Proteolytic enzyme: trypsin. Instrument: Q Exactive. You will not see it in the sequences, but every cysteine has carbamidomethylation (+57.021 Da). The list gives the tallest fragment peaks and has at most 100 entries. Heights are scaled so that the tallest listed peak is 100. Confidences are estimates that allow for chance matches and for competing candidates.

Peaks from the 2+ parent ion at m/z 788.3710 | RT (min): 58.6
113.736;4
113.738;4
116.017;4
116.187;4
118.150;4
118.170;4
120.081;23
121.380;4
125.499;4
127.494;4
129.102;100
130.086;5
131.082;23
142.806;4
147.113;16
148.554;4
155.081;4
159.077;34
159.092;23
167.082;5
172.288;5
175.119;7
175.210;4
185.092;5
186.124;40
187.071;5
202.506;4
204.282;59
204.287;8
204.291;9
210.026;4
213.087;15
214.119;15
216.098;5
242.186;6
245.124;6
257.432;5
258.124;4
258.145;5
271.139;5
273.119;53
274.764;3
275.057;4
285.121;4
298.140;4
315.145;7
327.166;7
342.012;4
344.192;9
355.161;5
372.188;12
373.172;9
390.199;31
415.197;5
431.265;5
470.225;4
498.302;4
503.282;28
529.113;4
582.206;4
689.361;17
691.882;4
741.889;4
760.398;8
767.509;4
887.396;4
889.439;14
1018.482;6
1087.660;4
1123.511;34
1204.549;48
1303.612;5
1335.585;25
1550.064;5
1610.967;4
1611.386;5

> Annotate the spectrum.
147.113: y_1
390.199: y_3
503.282: y_4
689.361: y_5
760.398: y_6
889.439: y_7
1018.482: y_8
1204.549: y_10
1303.612: y_11
159.077: b_2
273.119: b_3
372.188: b_4
129.102: y_1-H2O
130.086: y_1-NH3
258.145: y_2-H2O
373.172: y_3-NH3
355.161: b_4-NH3
131.082: a_2
245.124: a_3
344.192: a_4
271.139: int(NVG)
159.092: imm(W)

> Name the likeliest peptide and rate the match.
1. SANVGEEEAWINEK	99%